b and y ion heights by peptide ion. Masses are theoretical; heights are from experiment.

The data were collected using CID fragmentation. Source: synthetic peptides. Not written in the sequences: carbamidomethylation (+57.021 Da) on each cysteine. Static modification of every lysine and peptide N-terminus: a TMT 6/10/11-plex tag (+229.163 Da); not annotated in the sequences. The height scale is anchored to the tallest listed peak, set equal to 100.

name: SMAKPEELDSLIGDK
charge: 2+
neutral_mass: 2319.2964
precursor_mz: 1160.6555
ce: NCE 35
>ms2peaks
{376.276, 39} y(1)
{448.243, 2} b(2)
{491.303, 5} y(2)
{519.280, 7} b(3)
{548.324, 28} y(3)
{616.341, 4} b(7)++
{661.408, 11} y(4)
{730.397, 11} b(9)++
{773.913, 3} b(10)++
{774.492, 9} y(5)
{830.455, 9} b(11)++
{861.524, 96} y(6)
{876.538, 100} b(4)
{886.997, 9} b(12)++
{901.519, 3} y(12)++
{915.508, 2} b(13)++
{937.038, 5} y(13)++
{973.021, 20} b(14)++
{973.591, 19} b(5)
{976.551, 11} y(7)
{1002.558, 12} y(14)++
{1089.635, 16} y(8)
{1102.633, 13} b(6)
{1218.678, 10} y(9)
{1231.676, 16} b(7)
{1344.760, 10} b(8)
{1444.773, 74} y(11)
{1459.787, 90} b(9)
{1546.819, 7} b(10)
{1659.903, 8} b(11)
{1772.987, 17} b(12)
{1802.031, 6} y(12)
{1830.008, 7} b(13)
{1873.068, 3} y(13)
{1945.035, 46} b(14)

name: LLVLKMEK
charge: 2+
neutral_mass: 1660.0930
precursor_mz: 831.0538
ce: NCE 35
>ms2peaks
{343.254, 31} b(1)
{376.276, 100} y(1)
{456.338, 39} b(2)
{497.312, 5} y(4)++
{505.318, 21} y(2)
{513.378, 3} b(5)++
{553.854, 11} y(5)++
{555.407, 55} b(3)
{578.898, 9} b(6)++
{603.388, 35} y(6)++
{636.359, 50} y(3)
{643.420, 12} b(7)++
{659.930, 14} y(7)++
{668.491, 30} b(4)
{993.617, 36} y(4)
{1025.749, 34} b(5)
{1106.701, 54} y(5)
{1156.789, 18} b(6)
{1205.769, 35} y(6)
{1285.832, 54} b(7)
{1318.853, 43} y(7)

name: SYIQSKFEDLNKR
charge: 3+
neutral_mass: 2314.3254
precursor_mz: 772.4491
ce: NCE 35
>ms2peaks
{266.692, 2} y(2)++
{317.202, 10} b(1)
{380.256, 81} y(4)++
{437.769, 18} y(5)++
{480.266, 16} b(2)
{502.290, 6} y(6)++
{532.377, 6} y(2)
{575.825, 5} y(7)++
{583.353, 19} b(6)++
{593.350, 16} b(3)
{646.420, 5} y(3)
{656.887, 8} b(7)++
{721.408, 100} b(4)
{754.453, 21} y(8)++
{759.504, 61} y(4)
{778.922, 26} b(9)++
{797.969, 8} y(9)++
{808.440, 5} b(5)
{835.464, 6} b(10)++
{861.999, 16} y(10)++
{874.531, 15} y(5)
{892.485, 8} b(11)++
{918.541, 15} y(11)++
{1000.073, 27} y(12)++
{1003.573, 13} y(6)
{1071.114, 69} b(12)++
{1150.642, 8} y(7)
{1165.698, 3} b(6)
{1312.767, 2} b(7)
{1441.809, 8} b(8)
{1556.836, 29} b(9)
{1783.963, 2} b(11)

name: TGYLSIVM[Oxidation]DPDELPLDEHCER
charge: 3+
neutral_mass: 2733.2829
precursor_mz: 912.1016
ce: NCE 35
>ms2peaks
{301.129, 2} y(4)++
{331.218, 2} b(1)
{365.650, 2} y(5)++
{388.239, 1} b(2)
{423.164, 3} y(6)++
{464.192, 10} y(3)
{479.706, 2} y(7)++
{528.232, 44} y(8)++
{551.303, 5} b(3)
{584.774, 6} y(9)++
{601.251, 15} y(4)
{649.296, 15} y(10)++
{664.387, 15} b(4)
{706.809, 4} y(11)++
{730.294, 22} y(5)
{751.419, 15} b(5)
{755.336, 100} y(12)++
{812.849, 10} y(13)++
{845.321, 27} y(6)
{864.503, 29} b(6)
{886.367, 9} y(14)++
{935.901, 8} y(15)++
{958.405, 5} y(7)
{963.571, 30} b(7)
{1035.959, 2} y(17)++
{1055.458, 95} y(8)
{1092.501, 2} y(18)++
{1110.607, 14} b(8)
{1136.056, 8} b(18)++
{1168.542, 12} y(9)
{1174.033, 2} y(19)++
{1202.543, 2} y(20)++
{1216.072, 4} b(19)++
{1225.634, 71} b(9)
{1280.593, 13} b(20)++
{1297.584, 5} y(10)
{1322.686, 3} b(10)
{1412.611, 2} y(11)
{1437.713, 6} b(11)
{1509.664, 8} y(12)
{1566.756, 5} b(12)
{1624.691, 4} y(13)
{1679.840, 12} b(13)
{1771.726, 2} y(14)

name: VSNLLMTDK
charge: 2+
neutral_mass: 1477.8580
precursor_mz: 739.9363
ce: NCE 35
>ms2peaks
{329.239, 9} b(1)
{376.276, 74} y(1)
{416.271, 8} b(2)
{475.283, 4} y(6)++
{491.303, 8} y(2)
{530.314, 14} b(3)
{592.350, 16} y(3)
{643.398, 22} b(4)
{723.391, 28} y(4)
{756.482, 20} b(5)
{836.475, 17} y(5)
{887.522, 11} b(6)
{949.559, 15} y(6)
{988.570, 9} b(7)
{1063.602, 9} y(7)
{1103.597, 100} b(8)
{1150.634, 25} y(8)

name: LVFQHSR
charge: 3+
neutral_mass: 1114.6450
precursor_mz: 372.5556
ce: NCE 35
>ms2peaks
{175.119, 7} y(1)
{200.109, 18} y(3)++
{262.151, 36} y(2)
{264.138, 2} y(4)++
{337.672, 9} y(5)++
{343.254, 15} b(1)
{387.206, 1} y(6)++
{399.210, 100} y(3)
{427.758, 7} b(5)++
{442.323, 88} b(2)
{471.274, 6} b(6)++
{527.268, 22} y(4)
{589.391, 45} b(3)
{674.337, 2} y(5)
{717.450, 20} b(4)

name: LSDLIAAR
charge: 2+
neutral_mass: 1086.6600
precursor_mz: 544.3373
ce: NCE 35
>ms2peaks
{175.119, 36} y(1)
{246.156, 4} y(2)
{317.193, 9} y(3)
{343.254, 41} b(1)
{430.286, 55} b(2)
{545.313, 1} b(3)
{658.397, 100} b(4)
{745.420, 75} y(7)
{771.481, 87} b(5)
{842.518, 87} b(6)
{913.556, 54} b(7)

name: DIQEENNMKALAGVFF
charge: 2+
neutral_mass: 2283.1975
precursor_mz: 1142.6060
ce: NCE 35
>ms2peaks
{345.197, 4} b(1)
{458.281, 6} b(2)
{540.282, 1} y(5)
{586.340, 3} b(3)
{653.366, 3} y(6)
{715.382, 10} b(4)
{780.908, 14} b(9)++
{816.427, 14} b(10)++
{844.425, 8} b(5)
{872.969, 25} b(11)++
{908.487, 56} b(12)++
{936.998, 65} b(13)++
{958.468, 5} b(6)
{970.511, 1} y(15)++
{986.532, 100} b(14)++
{1060.067, 65} b(15)++
{1072.511, 6} b(7)
{1081.661, 5} y(8)
{1212.701, 3} y(9)
{1326.744, 3} y(10)
{1440.787, 3} y(11)
{1560.809, 4} b(9)
{1569.830, 3} y(12)
{1631.846, 3} b(10)
{1744.930, 3} b(11)
{1815.968, 1} b(12)
{1826.931, 3} y(14)
{1940.015, 1} y(15)